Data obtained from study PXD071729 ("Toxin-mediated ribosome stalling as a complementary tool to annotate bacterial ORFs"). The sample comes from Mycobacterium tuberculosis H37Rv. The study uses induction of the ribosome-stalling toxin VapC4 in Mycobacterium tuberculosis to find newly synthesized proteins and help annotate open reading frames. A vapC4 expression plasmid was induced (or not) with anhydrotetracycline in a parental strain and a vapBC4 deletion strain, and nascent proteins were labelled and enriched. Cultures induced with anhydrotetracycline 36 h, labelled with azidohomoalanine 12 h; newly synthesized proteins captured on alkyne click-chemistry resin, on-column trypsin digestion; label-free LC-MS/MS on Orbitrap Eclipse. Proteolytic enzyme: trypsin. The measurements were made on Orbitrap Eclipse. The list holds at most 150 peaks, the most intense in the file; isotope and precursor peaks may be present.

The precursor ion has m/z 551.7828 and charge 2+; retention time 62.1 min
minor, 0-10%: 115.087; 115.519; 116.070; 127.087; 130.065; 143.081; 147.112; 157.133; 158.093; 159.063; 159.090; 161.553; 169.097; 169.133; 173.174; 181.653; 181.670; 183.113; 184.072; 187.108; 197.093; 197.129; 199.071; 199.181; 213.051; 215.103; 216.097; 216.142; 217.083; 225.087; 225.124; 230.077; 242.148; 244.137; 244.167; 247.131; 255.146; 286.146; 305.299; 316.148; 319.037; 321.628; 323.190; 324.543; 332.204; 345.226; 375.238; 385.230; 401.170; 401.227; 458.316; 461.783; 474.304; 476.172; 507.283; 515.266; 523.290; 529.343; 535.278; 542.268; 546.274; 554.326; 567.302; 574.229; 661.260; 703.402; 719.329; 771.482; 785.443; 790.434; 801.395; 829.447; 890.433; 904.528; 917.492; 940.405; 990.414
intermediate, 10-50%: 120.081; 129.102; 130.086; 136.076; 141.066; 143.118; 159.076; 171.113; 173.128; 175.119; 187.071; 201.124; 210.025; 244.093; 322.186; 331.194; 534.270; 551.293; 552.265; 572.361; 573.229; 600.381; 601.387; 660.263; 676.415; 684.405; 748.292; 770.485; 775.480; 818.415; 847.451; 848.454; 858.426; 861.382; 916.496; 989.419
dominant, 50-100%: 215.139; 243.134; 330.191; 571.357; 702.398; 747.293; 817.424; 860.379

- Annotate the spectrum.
  175.12 y(1) +R, 375.24 y(3) +TV, 474.30 y(4) +V, 571.36 y(5) +P, 702.40 y(6) +M, 817.42 y(7) +D, 916.50 y(8) +V, 187.07 b(2) +GE, 401.17 b(4) +VD, 158.09 y(1)-NH3, 554.33 y(5)-NH3, 159.08 a(2), 572.36 y(5) M+1, 703.40 y(6) M+1, 917.49 y(8) M+1

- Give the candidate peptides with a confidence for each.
  #1 GEVDMPVTVR - almost certain, 99%

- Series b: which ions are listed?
  b2 and b4.

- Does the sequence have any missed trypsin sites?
  No site was missed.

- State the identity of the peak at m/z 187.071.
  mz=187.071; ion=b(2); description=the first 2 residues (GE), charge 1+